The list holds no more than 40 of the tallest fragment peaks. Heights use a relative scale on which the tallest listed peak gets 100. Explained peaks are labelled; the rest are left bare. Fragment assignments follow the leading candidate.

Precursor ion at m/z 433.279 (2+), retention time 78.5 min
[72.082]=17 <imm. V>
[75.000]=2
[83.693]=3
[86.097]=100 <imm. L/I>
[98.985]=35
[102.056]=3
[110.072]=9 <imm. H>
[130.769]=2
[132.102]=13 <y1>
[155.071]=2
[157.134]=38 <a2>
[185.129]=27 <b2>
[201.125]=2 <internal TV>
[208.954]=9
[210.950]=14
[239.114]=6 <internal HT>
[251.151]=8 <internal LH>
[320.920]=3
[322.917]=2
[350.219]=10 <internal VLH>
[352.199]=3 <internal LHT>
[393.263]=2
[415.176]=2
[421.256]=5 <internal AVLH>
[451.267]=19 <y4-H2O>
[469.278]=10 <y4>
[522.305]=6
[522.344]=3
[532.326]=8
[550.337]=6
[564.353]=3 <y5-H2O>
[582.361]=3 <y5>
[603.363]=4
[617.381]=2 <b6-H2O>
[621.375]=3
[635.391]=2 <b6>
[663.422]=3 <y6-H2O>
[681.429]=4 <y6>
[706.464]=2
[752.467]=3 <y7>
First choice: LAVLHTVL
ID confidence: 99%
Matched intensity: 72%; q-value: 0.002; Taxon: Homo sapiens; Observed mass: 864.543 Da; Residues whose order the peaks leave open: H5-T6

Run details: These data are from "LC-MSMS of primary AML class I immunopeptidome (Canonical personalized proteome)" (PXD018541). The origin of the sample is Homo sapiens. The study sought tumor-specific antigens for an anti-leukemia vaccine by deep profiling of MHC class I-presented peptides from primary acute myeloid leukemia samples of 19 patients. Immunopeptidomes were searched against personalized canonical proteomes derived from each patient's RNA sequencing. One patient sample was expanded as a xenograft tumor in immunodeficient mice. No protease step here; the peptides were measured undigested. The mass spectrometer was Q Exactive HF.